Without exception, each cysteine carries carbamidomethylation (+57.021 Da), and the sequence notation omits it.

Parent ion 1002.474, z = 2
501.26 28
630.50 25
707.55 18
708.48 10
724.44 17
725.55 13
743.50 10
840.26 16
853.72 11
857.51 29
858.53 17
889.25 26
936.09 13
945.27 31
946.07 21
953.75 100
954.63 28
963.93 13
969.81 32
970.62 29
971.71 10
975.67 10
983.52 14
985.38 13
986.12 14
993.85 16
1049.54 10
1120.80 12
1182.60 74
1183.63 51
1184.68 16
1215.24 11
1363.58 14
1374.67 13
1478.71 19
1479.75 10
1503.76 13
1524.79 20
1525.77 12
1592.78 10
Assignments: 501.26 -> y5; 630.50 -> y6; 743.50 -> y7; 857.51 -> y8; 1182.60 -> y11; 1363.58 -> y12; 1478.71 -> y13; 853.72 -> y15^2; 1374.67 -> b12; 1503.76 -> b13; 724.44 -> b7-98; 1049.54 -> b10-98; 953.75 -> precursor-98^2; 993.85 -> precursor-18^2; 858.53 -> y8 isotope; 1183.63 -> y11 isotope; 1479.75 -> y13 isotope
Sequence: VQANLDT[+79.9663]PDINIEGPEAK
Est. probability: 0.99
Modifications: phosphorylation on T7
Intensity explained: 54%
Measured neutral mass: 2002.933 Da
Residues whose order the peaks leave open: V1-A3, N4-L5, P8-I10, G14-K18

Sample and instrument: The biological material was derived from Mus musculus. Sample details: material: heart; extract: phosphopeptide enrichment (Fe-IMAC); method: LTQ Orbitrap Velos, CID ion trap MS/MS. The peptides come from proteins digested with trypsin. The experiment used CID for fragmentation. MS2 resolution: low (0.5 m/z tolerance).